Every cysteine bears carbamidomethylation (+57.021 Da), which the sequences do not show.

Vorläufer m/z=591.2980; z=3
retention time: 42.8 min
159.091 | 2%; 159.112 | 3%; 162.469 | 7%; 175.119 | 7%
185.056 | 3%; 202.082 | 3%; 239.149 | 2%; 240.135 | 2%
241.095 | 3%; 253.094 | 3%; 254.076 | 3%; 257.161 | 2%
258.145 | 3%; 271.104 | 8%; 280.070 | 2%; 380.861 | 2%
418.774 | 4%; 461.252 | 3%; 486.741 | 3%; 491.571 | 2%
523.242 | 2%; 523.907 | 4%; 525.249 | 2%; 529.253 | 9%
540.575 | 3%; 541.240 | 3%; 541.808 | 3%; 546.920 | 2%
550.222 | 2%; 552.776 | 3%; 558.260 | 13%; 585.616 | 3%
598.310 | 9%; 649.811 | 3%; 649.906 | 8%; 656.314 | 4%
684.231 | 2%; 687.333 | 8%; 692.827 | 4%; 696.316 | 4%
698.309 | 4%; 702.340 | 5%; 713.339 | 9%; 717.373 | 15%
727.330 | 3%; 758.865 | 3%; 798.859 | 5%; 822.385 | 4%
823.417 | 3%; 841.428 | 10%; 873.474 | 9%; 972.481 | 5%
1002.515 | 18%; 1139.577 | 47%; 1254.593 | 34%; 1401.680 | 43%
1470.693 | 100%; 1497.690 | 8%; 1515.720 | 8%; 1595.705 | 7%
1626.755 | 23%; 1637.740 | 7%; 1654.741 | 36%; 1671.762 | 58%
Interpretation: KQSVEDIMKDHWQK, 99%
Molecular formula: C77H122N22O24S
Error: -0.1 ppm
Matched intensity: 19%
Bonds covered: 9 of 13
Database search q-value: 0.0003
Observed mass: 1770.872 Da
Residues whose order the peaks leave open: S3-D6, Q13-K14
Peak identities: immonium W = 159.091; b2-H2O = 239.149; b2-NH3 = 240.135; b2 = 257.161; y2-NH3 = 258.145; y3 = 461.252; y7++ = 486.741; precursor-NH3+++ = 585.616; y4 = 598.310; b11++ = 656.314; b6 = 687.333; y5-NH3 = 696.316; y5 = 713.339; y13++ = 822.385; y6-H2O = 823.417; y6 = 841.428; y7 = 972.481; b12 = 1497.690; y12 = 1515.720; y13-NH3 = 1626.755

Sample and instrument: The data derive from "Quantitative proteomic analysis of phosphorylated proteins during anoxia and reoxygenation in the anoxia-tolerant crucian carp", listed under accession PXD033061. The sample under study is from Carassius carassius. The proteins had been digested by trypsin. Spectrometer: Q Exactive.